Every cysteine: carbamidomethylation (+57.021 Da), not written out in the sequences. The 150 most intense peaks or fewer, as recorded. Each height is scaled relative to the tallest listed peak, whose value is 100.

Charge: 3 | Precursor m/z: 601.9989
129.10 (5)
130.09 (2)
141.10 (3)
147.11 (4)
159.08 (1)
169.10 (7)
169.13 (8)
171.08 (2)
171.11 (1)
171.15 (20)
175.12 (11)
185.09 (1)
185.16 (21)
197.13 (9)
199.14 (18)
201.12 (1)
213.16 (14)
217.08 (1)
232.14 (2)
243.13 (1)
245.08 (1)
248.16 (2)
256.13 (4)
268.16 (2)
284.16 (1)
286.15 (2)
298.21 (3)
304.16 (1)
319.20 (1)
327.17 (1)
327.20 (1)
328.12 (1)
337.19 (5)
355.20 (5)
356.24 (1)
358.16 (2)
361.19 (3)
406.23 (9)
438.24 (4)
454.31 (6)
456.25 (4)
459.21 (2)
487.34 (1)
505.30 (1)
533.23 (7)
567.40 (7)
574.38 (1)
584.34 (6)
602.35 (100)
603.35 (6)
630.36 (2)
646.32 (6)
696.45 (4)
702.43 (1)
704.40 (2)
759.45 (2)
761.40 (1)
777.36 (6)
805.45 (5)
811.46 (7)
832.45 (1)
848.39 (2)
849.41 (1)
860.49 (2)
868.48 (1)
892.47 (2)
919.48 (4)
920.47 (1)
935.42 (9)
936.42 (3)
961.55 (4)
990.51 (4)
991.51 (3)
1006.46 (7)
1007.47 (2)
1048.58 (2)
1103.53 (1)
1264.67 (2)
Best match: RVVVLEDTSTTGQSALK
Certainty: 0.99
Mods: none
Theoretical neutral mass: 1802.9738 Da
Explained intensity: 13%
Backbone bonds with an ion: 8 of 16
Observed mass: 1802.975 Da
Assignments: 129.10 -> y1-18, 130.09 -> y1-17, 147.11 -> y1, 201.12 -> y4-17^2, 406.23 -> b7^2, 454.31 -> b4, 567.40 -> b5, 696.45 -> b6, 704.40 -> y7, 805.45 -> y8, 811.46 -> b7, 892.47 -> y9

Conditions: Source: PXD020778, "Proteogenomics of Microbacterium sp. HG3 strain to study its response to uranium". Taxonomy: Microbacterium sp. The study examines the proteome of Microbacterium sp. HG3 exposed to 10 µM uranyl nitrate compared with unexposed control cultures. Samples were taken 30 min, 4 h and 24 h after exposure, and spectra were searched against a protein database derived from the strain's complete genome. Experimental condition: strain: HG3. Digested with trypsin. Instrument | Q Exactive HF.